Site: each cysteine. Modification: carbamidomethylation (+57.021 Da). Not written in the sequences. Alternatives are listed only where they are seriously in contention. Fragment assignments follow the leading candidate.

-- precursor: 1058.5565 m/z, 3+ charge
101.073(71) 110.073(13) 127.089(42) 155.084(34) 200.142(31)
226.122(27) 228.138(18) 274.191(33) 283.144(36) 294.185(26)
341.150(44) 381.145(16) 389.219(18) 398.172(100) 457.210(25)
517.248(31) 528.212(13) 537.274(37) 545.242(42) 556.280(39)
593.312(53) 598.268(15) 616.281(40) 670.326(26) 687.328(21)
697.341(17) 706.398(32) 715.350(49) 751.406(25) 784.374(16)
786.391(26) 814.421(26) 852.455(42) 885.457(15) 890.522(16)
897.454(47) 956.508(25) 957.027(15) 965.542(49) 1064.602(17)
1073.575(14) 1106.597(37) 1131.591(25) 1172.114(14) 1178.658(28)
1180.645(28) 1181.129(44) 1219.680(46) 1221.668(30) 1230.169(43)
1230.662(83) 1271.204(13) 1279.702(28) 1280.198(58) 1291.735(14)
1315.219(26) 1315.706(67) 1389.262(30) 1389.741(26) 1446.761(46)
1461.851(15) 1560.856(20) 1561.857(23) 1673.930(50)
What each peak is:
y2 +FK: 294.185
y4 +NE: 537.274
y6 +TI: 751.406
y7 +T: 852.455
y8 +L: 965.542
y10 +NV: 1178.658
y11 +L: 1291.735
y13 +GL: 1461.851
y15 +PD: 1673.930
y19++: 1073.575
y22++ +VVD: 1230.169
y23++ +V: 1279.702
y24++ +A: 1315.219
b2 +GP: 155.084
b3 +Q: 283.144
b4 +D: 398.172
b5 +F: 545.242
b6 +A: 616.281
b7 +V: 715.350
b8 +V: 814.421
y21-NH3++: 1172.114
b4-NH3: 381.145
b5-NH3: 528.212
b6-H2O: 598.268
b7-H2O: 697.341
a2: 127.089
a5: 517.248
internal-LN-CO: 200.142
internal-PQ: 226.122
internal-LN: 228.138
internal-PQD: 341.150
immonium Q: 101.073
immonium H: 110.073
y22++ iso1: 1230.662
y23++ iso1: 1280.198
Best candidate: GPQDFAVVVDYAHTPDGLLNVLTTINEFK
Confidence in the match: 99%
Competing matches: nothing close
PTMs: none
Molecular formula: C145H221N35O45
Theoretical neutral mass: 3172.6081 Da
Precursor mass error: +12.5 ppm
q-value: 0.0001
Protein's organism: Carnobacterium maltaromaticum
Residues whose order the peaks leave open: G1-P2, V9-D10, Y11-T14, P15-D16, G17-L18, N20-V21, T24-I25, N26-E27, F28-K29

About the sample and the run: Experimental condition: material: bacterial cells; medium: meat simulation medium; time: exponential growth phase. Enzymatic digestion was performed using trypsin. The peptide ions were fragmented by HCD; the mass spectrometer was Q Exactive HF-X.